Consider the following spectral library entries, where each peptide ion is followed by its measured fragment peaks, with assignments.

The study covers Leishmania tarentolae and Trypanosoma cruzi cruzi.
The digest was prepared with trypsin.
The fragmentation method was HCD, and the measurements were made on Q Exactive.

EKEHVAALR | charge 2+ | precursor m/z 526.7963
[
97.675=100,
129.102=86,
430.277=85 y4,
529.348=77 y5,
240.135=61 b2-H2O,
175.119=40 y1,
666.403=38 y6,
84.081=35 Imm-K-NH3,
795.440=33 y7,
359.241=31 y3,
714.697=30,
159.662=29,
227.337=27,
107.656=27,
618.388=27,
90.409=26,
110.072=26 Imm-H,
126.790=26,
87.120=23
]
Probability: 99%

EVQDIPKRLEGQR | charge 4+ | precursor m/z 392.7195
[
183.113=100,
149.023=37,
201.123=29 a2,
175.119=18 y1,
492.289=17 y8++,
138.091=10,
211.107=9 b2-H2O,
120.081=7,
167.034=7,
244.092=6,
129.102=6,
155.117=6,
360.198=6 y3,
226.082=6,
136.075=4,
227.066=4,
339.165=4 b3-H2O,
156.102=3,
489.237=3 y4,
110.071=3,
226.155=3,
129.066=3,
443.761=3 y7++,
602.324=3 y5,
191.118=2,
312.154=2,
206.030=2,
181.061=2,
159.091=2,
130.065=2,
624.379=2 PKRLE internal,
169.133=2,
112.087=2 Imm-R-NH3,
548.833=2 y9++,
110.968=1,
154.870=1,
183.126=1,
584.028=1,
228.135=1,
146.399=1,
218.058=1,
206.513=1,
116.071=1,
126.976=1,
244.165=1
]
Probability: 99%